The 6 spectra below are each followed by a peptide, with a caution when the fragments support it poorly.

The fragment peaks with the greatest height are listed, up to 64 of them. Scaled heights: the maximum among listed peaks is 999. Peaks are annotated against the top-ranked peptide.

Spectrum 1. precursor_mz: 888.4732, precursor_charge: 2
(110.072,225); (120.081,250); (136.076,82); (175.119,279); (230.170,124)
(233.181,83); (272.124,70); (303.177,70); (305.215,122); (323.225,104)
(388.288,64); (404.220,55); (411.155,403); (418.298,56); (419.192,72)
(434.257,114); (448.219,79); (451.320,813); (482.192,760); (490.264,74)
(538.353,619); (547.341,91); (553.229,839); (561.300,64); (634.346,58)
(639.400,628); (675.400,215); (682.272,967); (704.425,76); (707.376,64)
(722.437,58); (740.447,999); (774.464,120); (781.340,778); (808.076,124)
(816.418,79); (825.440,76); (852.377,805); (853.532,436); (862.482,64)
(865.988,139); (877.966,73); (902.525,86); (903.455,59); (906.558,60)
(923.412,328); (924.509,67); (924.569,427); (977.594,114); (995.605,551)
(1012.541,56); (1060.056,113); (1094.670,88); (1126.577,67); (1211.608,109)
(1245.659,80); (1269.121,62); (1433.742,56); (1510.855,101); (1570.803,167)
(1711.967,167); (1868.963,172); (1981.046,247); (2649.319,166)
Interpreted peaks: no assignments
Proposed peptide: no confident match

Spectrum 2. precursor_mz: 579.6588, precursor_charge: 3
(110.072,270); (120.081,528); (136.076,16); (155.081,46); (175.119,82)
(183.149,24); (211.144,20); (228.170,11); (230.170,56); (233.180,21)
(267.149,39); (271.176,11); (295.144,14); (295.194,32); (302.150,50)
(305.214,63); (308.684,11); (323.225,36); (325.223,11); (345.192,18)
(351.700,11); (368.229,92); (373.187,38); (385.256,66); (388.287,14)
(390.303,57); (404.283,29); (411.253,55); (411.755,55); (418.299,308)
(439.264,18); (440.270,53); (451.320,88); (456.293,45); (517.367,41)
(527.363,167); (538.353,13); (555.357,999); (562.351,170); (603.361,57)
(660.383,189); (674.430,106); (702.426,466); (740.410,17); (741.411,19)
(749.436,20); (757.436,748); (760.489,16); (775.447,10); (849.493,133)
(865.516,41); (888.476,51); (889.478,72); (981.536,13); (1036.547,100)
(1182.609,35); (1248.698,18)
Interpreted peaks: no assignments
Proposed peptide: unidentified

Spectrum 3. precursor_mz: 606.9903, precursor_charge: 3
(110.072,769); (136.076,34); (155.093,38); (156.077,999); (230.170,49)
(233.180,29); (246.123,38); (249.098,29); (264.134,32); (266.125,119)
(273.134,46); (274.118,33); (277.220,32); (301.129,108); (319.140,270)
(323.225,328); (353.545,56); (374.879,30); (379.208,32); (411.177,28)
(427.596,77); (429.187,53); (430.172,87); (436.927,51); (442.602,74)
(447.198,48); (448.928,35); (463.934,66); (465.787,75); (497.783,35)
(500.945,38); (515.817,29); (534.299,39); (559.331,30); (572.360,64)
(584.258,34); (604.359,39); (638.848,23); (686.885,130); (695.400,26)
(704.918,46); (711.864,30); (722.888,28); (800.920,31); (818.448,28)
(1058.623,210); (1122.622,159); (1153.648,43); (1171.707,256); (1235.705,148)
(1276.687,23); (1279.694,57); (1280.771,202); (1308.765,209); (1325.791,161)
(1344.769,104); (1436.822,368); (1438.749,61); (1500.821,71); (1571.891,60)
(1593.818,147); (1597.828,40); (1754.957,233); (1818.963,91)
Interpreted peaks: no assignments
Proposed peptide: unassigned

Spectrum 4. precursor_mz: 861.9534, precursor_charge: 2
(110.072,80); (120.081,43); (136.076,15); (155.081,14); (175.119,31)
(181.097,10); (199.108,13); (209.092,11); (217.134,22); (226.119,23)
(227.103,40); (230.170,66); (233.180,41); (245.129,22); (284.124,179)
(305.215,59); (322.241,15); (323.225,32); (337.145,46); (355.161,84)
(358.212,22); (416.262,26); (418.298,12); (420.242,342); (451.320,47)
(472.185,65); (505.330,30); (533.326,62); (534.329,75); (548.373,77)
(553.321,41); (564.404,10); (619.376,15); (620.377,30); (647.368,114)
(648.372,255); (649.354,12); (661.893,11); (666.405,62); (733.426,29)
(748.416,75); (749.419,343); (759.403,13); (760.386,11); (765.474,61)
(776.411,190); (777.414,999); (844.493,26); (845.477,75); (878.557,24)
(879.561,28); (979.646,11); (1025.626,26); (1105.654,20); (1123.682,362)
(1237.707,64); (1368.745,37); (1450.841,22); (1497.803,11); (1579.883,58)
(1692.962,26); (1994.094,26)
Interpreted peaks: no assignments
Proposed peptide: no peptide assigned

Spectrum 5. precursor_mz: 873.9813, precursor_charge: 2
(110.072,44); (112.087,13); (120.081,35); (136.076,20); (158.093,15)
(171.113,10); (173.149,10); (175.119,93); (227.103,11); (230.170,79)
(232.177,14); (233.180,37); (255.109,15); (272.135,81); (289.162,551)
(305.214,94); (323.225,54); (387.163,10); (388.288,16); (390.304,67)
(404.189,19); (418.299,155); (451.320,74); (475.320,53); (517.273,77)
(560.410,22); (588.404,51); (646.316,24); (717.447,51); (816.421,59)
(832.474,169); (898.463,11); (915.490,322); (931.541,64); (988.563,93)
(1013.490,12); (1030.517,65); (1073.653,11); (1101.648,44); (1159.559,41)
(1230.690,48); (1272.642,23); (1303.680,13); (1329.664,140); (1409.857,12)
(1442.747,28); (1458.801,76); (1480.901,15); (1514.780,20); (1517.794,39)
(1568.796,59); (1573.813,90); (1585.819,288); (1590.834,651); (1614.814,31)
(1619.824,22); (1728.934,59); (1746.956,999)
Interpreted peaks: no assignments
Proposed peptide: unassigned

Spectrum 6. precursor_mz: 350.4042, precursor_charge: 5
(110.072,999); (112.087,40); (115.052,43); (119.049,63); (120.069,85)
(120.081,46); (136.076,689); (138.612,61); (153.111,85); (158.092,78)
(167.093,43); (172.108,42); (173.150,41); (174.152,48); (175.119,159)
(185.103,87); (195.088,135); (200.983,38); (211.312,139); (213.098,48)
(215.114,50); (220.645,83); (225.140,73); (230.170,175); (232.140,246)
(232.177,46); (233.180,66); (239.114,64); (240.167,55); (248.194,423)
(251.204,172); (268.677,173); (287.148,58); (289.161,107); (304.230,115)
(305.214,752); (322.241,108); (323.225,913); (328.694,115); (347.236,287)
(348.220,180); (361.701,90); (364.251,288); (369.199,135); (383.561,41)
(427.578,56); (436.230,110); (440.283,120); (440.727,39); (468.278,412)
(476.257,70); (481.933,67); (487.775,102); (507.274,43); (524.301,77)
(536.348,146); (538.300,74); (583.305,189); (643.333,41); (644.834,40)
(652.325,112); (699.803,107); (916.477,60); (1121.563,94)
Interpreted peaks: no assignments
Proposed peptide: none found

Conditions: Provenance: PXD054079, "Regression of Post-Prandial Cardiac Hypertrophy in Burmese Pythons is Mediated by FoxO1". The sample under study is from Python bivittatus. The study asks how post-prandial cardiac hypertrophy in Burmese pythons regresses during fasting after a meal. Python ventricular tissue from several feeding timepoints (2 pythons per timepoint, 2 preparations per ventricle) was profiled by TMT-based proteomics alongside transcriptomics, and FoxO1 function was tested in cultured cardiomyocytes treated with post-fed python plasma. Digestion protease: trypsin. Instrument | Q Exactive HF-X. Fragment peaks have been charge-reduced to 1+ wherever their charge could be determined.